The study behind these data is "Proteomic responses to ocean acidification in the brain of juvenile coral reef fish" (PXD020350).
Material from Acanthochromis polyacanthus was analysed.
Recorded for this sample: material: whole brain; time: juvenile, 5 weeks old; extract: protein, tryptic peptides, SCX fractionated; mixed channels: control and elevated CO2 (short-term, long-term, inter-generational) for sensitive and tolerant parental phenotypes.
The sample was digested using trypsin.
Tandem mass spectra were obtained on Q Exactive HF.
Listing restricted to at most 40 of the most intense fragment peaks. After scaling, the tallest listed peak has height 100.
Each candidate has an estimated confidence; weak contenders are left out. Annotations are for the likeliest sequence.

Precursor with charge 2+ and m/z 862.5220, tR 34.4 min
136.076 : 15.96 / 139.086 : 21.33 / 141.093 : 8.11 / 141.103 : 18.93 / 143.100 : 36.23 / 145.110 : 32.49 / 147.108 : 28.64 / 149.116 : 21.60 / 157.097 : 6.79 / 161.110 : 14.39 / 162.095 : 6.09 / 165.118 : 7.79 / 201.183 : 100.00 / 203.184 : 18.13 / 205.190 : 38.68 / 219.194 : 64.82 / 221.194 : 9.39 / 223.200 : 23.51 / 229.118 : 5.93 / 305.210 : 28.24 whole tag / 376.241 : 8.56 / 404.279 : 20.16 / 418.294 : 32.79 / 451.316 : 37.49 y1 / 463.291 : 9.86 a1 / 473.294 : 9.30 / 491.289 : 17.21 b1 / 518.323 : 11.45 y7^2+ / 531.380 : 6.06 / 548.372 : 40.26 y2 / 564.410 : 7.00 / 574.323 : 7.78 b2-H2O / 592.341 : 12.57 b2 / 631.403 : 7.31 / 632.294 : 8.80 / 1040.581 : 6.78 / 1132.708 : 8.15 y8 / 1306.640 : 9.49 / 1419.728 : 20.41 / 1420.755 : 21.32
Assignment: [iTRAQ8plex]-WTPGLFGLPK[iTRAQ8plex] - confident
Elemental formula: C70[13C]14H130N18[15N]2O18
Theoretical neutral mass: 1723.0282 Da
Explained intensity: 21%
Backbone bonds with an ion: 5 of 9
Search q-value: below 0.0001
From protein: Fatty acid synthase (A0A3Q1FJW2)
Residues whose order the peaks leave open: G4-L8